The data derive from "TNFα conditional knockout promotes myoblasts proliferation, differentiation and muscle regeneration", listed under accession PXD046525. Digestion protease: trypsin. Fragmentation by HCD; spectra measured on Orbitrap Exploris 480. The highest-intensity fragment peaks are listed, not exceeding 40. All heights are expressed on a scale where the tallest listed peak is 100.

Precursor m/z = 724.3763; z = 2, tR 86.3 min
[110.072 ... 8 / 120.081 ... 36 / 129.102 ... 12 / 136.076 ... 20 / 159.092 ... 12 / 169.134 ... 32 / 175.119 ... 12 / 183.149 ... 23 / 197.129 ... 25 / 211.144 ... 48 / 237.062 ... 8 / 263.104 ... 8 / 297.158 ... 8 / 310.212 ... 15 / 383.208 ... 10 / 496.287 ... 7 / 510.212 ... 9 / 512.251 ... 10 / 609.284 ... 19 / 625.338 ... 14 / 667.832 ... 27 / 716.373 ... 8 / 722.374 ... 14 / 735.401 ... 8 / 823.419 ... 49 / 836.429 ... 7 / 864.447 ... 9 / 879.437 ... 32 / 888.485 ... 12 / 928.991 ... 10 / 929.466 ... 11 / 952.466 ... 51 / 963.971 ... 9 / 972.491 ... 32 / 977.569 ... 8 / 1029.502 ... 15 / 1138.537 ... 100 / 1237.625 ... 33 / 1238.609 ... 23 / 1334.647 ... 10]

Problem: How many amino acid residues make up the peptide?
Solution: Residues: 12.

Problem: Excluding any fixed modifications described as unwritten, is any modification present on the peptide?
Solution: No, none to report.

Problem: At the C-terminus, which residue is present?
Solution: The residue is arginine (R).

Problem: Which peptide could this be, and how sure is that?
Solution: LPVWETIVCTMR
ID confidence: almost certain, 99%

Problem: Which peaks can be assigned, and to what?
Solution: 159.092 immonium W, 169.134 internal PV-CO, 175.119 y1, 183.149 a2, 197.129 internal PV, 211.144 b2, 310.212 b3, 383.208 internal PVW, 496.287 b4, 510.212 y4, 512.251 internal PVWE, 609.284 y5, 625.338 b5, 667.832 y11²⁺, 722.374 y6, 823.419 y7, 952.466 y8, 1138.537 y9, 1237.625 y10, 1334.647 y11